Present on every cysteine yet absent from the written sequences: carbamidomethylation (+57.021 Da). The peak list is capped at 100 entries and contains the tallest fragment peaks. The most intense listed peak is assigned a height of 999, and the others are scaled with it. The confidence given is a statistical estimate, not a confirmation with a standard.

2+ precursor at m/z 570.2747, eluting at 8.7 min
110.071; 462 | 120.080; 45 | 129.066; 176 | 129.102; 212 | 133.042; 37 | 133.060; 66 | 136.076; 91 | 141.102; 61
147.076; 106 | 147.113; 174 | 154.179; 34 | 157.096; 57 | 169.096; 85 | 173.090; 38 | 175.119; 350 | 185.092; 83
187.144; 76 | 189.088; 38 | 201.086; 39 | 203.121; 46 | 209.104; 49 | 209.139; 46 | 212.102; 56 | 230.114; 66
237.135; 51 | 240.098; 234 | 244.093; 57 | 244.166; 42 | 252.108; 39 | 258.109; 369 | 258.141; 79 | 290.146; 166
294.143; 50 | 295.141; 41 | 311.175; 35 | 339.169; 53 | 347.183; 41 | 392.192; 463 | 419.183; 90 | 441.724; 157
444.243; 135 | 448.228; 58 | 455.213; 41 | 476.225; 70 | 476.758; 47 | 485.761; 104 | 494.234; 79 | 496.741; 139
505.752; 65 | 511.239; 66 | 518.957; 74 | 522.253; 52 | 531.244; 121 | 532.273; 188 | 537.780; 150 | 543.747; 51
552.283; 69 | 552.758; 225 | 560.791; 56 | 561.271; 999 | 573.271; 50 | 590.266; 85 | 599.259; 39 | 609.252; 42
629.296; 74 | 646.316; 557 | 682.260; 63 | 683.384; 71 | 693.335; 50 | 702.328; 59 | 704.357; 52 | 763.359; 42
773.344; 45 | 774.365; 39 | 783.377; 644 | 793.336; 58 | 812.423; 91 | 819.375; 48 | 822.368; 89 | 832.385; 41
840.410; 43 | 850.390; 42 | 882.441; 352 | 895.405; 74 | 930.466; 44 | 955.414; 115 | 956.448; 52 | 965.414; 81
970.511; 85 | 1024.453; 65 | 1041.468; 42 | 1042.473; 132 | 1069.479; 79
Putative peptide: EQVHNLEDR
Probability: 99%
Modifications: none
Formula: C46H74N16O18
Matched intensity: 56%
Bonds covered: 8 of 8
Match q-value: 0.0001
From protein: Golgin subfamily A member 4 (Golga4, Q91VW5)
Position in protein: 2141-2149
Annotation:
H immonium	110.071
y1	175.119
int. VH-CO	209.139
a2	230.114
int. VH	237.135
b2-H2O	240.098
int. HN	252.108
b2	258.109
y2	290.146
b3-H2O	339.169
y6++	392.192
y3	419.183
y7++	441.724
b4-H2O	476.225
b4	494.234
y8-H2O++	496.741
y8++	505.752
y4	532.273
precursor-H2O++	561.271
b5-H2O	590.266
y5-NH3	629.296
y5	646.316
y6	783.377
b7-H2O	832.385
b7	850.390
y7	882.441
b8	965.414

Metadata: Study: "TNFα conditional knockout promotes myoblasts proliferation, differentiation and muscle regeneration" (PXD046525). In terms of species, the sample is from Mus musculus. Recorded for this sample: material: primary myoblasts; genotype: floxed control (Tnf flox); time: 2 days differentiation; extract: cytoplasmic protein fraction. The enzyme used for digestion was trypsin. Spectra from Orbitrap Exploris 480, fragmentation method HCD.